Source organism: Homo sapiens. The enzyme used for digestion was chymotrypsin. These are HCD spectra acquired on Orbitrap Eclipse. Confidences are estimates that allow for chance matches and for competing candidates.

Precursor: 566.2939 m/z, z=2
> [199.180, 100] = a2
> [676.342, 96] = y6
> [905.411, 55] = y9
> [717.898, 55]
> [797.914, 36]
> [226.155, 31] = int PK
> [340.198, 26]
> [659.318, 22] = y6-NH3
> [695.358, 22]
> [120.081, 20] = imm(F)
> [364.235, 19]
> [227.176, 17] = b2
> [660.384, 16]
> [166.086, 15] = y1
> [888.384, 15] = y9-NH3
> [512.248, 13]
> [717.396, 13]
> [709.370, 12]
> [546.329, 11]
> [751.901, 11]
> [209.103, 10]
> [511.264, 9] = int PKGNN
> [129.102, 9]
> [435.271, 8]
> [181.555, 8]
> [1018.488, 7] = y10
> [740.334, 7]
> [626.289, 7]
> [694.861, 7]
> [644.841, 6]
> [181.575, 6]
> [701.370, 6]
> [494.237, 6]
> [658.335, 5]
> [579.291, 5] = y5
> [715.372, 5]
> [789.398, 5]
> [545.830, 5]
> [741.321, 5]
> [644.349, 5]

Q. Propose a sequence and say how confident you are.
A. IIGGDPKGNNF (confidence 0.99)

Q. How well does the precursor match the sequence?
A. A theoretical m/z of 566.2933 puts the error at +1.1 ppm.

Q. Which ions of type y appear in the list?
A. y1, y5, y6, y9 and y10.

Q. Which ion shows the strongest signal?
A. The peak at m/z 199.180 is the ion a2, which here means the first 2 residues (II), charge 1+, minus CO.

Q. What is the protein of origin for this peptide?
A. WD repeat-containing protein 1 (WDR1, O75083), residues 22 to 32.